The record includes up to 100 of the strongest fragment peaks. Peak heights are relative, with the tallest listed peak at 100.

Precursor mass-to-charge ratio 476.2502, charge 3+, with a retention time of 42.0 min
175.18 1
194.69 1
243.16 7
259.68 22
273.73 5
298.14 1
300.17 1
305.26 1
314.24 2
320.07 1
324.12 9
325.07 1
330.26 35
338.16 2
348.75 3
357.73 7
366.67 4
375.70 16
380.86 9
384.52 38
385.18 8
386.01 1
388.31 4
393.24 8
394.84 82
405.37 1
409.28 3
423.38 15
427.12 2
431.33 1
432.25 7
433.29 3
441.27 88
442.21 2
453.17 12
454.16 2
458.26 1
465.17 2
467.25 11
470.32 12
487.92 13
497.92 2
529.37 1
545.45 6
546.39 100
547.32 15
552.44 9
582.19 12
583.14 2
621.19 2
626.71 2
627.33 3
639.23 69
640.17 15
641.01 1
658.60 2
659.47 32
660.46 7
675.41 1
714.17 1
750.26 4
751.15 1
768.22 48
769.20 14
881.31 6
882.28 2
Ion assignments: 546.39 b2, 441.27 y7^2, 394.84 b4^2, 639.23 y5, 768.22 y6, 384.52 y6^2, 330.26 b3^2, 659.47 b3, 375.70 y6-18^2, 423.38 b5^2, 547.32 b2 M+1, 640.17 y5 M+1, 769.20 y6 M+1, 487.92 b6^2, 582.19 y4, 453.17 y3, 470.32 precursor-18^3, 324.12 y2, 552.44 b7^2, 660.46 b3 M+1, 432.25 y7-18^2, 881.31 y7, 273.73 b2^2, 750.26 y6-18, 454.16 y3 M+1, 497.92 y8^2, 882.28 y7 M+1, 583.14 y4 M+1, 751.15 y6-18 M+1
Proposed peptide: K[TMTpro]LLEGEEC[Methylthio]R (probable)
Mods: a TMTpro tag on K1 and methylthio (MMTS) blocking on C8
Error: +0.5 ppm
Matched intensity: 83%
Backbone bonds with an ion: 7 of 8
Observed mass: 1425.729 Da
Residues whose order the peaks leave open: C8-R9

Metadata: Sample source (organism): Homo sapiens. Recorded for this sample: strain: neuroblastoma cell line expressing inducible ALK-BirA*; material: cells; extract: streptavidin pull-down of biotinylated proteins. Protease: trypsin. Fragmentation by CID; spectra measured on Orbitrap Fusion Lumos. Fragment masses are of low resolution, good to about 0.5 m/z.